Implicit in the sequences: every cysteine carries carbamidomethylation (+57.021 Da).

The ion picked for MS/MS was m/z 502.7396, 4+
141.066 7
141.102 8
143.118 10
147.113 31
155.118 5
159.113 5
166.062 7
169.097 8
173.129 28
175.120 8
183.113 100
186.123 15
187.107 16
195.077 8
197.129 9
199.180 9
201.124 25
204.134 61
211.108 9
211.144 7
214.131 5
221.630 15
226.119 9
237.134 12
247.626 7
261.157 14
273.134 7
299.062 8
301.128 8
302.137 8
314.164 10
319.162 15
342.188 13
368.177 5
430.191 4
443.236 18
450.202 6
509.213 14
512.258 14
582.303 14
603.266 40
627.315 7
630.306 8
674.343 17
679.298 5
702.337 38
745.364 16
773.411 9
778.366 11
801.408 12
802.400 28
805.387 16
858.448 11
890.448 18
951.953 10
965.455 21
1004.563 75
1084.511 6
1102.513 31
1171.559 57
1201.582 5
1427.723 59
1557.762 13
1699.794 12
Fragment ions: -
Candidate: unknown
Measured neutral mass: 2006.929 Da

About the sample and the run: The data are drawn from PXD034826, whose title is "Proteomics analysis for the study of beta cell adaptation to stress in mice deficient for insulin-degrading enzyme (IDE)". The sample analysed here came from Mus musculus. The sample: strain: NOD; material: pancreatic islets. Peptides were produced with trypsin as the protease. Run on timsTOF. Processing: isotope clusters collapsed and converted to charge 1; other peaks left as measured.